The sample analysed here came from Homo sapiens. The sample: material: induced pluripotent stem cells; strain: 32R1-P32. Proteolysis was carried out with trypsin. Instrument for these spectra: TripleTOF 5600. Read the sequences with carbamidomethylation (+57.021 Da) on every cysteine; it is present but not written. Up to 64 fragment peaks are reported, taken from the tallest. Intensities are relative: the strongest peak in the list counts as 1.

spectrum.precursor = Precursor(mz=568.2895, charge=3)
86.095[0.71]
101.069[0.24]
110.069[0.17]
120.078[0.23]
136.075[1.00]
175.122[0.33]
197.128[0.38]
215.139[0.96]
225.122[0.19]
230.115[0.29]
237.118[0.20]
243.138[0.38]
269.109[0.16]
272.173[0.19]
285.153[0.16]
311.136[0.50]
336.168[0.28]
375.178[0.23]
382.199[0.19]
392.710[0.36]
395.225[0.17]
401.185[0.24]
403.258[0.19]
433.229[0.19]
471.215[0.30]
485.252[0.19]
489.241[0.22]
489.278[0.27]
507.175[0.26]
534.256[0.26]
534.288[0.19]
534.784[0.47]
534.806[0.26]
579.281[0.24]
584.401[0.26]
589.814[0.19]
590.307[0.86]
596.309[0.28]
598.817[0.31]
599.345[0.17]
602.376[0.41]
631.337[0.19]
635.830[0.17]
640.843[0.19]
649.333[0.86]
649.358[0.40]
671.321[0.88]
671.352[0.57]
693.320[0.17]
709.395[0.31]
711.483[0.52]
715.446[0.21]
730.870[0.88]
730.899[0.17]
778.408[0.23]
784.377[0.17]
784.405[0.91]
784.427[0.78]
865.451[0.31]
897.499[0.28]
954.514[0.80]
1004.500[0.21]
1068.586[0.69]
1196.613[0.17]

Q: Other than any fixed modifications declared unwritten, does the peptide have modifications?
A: No, none.

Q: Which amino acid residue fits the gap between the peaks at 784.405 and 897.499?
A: That is a gap of 113.094, so it matches leucine or isoleucine (L/I) (residue mass 113.084).

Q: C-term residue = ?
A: Arginine, i.e. R.

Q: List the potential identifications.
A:
1. ELYTQNGILHMLDR - 99%

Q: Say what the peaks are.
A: 136.075 (immonium Y), 215.139 (a2), 784.405 (y6), 730.870 (y12++), 671.321 (y5), 590.307 (y10-NH3++), 649.333 (y11++), 954.514 (y8), 86.095 (immonium L/I), 534.784 (y9++), 243.138 (b2), 392.710 (y6++), 175.122 (y1), 598.817 (y10++), 230.115 (internal TQ), 897.499 (y7), 336.168 (y5++), 778.408 (y13-H2O++), 489.241 (b4-H2O), 433.229 (y11+++), 225.122 (b2-H2O), 589.814 (y10-H2O++), 1196.613 (y10), 110.069 (immonium H), 285.153 (internal NGI)